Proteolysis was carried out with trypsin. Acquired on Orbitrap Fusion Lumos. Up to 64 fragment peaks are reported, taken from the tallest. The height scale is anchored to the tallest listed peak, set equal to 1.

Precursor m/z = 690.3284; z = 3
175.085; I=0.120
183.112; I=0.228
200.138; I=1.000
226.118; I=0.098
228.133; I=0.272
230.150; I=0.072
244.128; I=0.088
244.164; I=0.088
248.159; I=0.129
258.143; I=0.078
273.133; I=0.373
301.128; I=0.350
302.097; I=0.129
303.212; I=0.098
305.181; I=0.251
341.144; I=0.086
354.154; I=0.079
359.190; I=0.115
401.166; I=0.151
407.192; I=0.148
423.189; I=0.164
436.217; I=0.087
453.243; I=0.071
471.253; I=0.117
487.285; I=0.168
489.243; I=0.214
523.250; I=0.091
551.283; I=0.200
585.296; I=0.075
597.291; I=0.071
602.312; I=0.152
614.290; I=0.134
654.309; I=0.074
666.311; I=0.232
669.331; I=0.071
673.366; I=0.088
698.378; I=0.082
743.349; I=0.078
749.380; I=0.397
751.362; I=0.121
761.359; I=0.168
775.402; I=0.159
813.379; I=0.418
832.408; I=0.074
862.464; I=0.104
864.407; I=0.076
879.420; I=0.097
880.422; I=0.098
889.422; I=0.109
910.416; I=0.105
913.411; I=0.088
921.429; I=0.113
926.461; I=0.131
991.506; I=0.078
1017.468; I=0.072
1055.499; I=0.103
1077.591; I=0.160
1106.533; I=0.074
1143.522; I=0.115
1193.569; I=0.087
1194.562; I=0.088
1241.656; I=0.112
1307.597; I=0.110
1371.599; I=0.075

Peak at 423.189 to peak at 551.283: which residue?
Gap 128.094: lysine (K), residue mass 128.095.

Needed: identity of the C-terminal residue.
Lysine, symbol K.

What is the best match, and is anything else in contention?
#1 NLNDKLNSDELFDKM[Oxidation]EK (99%)

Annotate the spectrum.
423.189 y3
551.283 y4
666.311 y5
813.379 y6
407.192 y6++
926.461 y7
1055.499 y8
1371.599 y11
864.407 y14++
921.429 y15++
228.133 b2
585.296 b5
698.378 b6
1143.522 b10
258.143 y2-H2O
359.190 y3-CH4SO
487.285 y4-CH4SO
602.312 y5-CH4SO
749.380 y6-CH4SO
862.464 y7-CH4SO
991.506 y8-CH4SO
1106.533 y9-CH4SO
1193.569 y10-CH4SO
1307.597 y11-CH4SO
832.408 y14-CH4SO++
200.138 a2
471.253 internal LNDK
1194.562 y10-CH4SO isotope

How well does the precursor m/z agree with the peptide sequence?
Theoretical m/z 690.3334; mass error -7.2 ppm.

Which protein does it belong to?
Glutamyl-tRNA synthetase (Fjoh_1005, A5FL88), residues 589 to 605.

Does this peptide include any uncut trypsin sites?
The missed-cleavage count is 2, with no cut after K5 and K14.

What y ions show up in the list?
y3, y4, y5, y6, y7, y8, y11, y14 and y15.